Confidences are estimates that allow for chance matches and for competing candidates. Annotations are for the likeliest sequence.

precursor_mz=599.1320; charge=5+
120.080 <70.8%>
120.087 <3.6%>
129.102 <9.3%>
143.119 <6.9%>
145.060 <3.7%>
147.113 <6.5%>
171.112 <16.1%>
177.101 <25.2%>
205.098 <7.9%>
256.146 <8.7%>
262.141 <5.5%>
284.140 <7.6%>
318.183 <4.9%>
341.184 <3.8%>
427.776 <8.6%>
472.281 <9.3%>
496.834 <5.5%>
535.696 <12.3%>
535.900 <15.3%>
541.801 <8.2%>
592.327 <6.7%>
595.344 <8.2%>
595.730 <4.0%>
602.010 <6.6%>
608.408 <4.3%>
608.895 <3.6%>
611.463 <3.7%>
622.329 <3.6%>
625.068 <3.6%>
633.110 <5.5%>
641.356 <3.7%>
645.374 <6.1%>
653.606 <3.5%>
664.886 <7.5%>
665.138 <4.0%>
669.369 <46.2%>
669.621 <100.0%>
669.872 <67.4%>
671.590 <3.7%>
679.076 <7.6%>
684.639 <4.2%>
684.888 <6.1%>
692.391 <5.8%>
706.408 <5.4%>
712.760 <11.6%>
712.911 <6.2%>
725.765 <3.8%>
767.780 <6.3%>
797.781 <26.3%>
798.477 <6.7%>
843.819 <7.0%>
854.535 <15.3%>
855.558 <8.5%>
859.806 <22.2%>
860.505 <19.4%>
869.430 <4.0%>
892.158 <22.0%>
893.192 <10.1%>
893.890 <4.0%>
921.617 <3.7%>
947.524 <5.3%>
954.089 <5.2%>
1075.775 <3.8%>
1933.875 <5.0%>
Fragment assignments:
* 147.113 = y1
* 262.141 = y2
* 472.281 = y4
* 725.765 = y18+++
* 797.781 = y20+++
* 859.806 = y21+++
* 892.158 = y22+++
* 171.112 = b2
* 318.183 = b3
* 129.102 = y1-H2O
* 143.119 = a2
* 595.730 = precursor-NH3^5
* 120.080 = imm F
Proposed peptides:
- IGFPWSEIRNISFNDKKFVIKPIDK 90%
Calculated monoisotopic mass: 2990.6382 Da; Matched intensity: 27%; Cleavages seen: 8 of 24; Observed mass: 2990.624 Da; Residues the ladder does not order: I1-G2, S6-E7, I8-K21, P22-I23

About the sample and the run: Source organism: Homo sapiens. Enzyme: trypsin. The experiment used HCD for fragmentation.